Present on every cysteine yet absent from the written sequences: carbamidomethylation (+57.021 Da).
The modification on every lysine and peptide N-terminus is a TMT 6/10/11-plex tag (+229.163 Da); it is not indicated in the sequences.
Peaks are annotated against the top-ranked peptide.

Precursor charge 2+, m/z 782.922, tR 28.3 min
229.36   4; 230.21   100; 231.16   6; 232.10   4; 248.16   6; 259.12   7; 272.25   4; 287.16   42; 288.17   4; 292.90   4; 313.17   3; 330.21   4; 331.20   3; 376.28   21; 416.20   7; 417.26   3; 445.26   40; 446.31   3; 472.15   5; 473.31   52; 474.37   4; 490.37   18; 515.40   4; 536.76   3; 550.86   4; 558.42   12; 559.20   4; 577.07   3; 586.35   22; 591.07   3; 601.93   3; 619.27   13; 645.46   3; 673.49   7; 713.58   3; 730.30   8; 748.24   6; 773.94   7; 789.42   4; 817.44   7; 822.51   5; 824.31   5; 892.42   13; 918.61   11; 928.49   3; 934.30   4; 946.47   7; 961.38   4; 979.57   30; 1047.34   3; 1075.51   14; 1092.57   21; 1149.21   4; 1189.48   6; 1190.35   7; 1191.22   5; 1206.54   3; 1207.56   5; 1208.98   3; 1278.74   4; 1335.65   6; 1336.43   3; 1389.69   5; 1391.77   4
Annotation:
376.28 y1
619.27 y3
892.42 y6
979.57 y7
1092.57 y8
1278.74 y9
287.16 b1
473.31 b2
586.35 b3
673.49 b4
730.30 b5
946.47 b7
1075.51 b8
1189.48 b9
961.38 y7-H2O
928.49 b7-H2O
259.12 a1
445.26 a2
558.42 a3
645.46 a4
789.42 a6
490.37 y2 or y7^2+
773.94 precursor-H2O^2+
474.37 b2 13C
Candidate: GWISGSEENK
Match probability: 99%
Mods: only the fixed ones
Theoretical neutral mass: 1563.8299 Da
Share of listed intensity explained: 57%
Bonds covered: 8 of 9
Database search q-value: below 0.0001
Order not fixed by the main ion series: S6-E7

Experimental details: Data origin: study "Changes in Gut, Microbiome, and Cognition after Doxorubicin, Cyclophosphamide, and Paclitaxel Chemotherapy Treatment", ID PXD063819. The specimen is from Mus musculus. Digestion protease: trypsin. Mass spectrometer: Orbitrap Eclipse. Low-resolution MS/MS; allow 0.5 m/z on fragment masses.